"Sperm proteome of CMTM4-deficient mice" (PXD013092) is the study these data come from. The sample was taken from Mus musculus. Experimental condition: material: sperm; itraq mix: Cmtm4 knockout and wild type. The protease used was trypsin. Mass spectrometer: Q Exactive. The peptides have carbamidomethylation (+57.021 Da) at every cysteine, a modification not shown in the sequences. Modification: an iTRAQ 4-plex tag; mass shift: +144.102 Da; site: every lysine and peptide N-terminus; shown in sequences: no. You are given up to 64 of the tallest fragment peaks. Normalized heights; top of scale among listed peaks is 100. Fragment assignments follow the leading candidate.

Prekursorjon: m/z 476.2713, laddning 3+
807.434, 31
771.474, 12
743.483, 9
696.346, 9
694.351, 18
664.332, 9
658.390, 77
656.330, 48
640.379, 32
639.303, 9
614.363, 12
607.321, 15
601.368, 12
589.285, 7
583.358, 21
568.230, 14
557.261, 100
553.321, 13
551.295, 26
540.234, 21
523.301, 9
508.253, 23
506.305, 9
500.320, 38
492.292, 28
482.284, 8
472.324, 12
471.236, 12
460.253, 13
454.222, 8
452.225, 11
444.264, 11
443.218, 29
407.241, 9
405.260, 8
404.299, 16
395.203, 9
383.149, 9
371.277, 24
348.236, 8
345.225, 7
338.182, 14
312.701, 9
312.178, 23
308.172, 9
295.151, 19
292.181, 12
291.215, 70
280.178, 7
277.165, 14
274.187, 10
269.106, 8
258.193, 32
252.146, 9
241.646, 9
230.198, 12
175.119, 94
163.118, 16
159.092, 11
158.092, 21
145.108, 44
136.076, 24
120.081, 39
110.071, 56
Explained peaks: y1 at 175.12; y2 at 312.18; y3 at 443.22; y4 at 557.26; y5 at 656.33; b1 at 258.19; b2 at 371.28; b3 at 500.32; b4 at 601.37; b5 at 658.39; b6 at 771.47; y1-NH3 at 158.09; y2-NH3 at 295.15; y4-NH3 at 540.23; y5-NH3 at 639.30; b4-H2O at 583.36; b5-H2O at 640.38; a1 at 230.20; a3 at 472.32; a6 at 743.48; internal MH at 269.11; internal NMH at 383.15; immonium H at 110.07; intact tag at 145.11
Peptide call: LLETGLVNMHR
Posterior probability: 99%
Modifications: only the fixed ones
Calculated mass: 1425.7884 Da
Precursor mass error: +2.6 ppm
Cleavages seen: 10 of 10
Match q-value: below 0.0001
Neutral mass: 1425.792 Da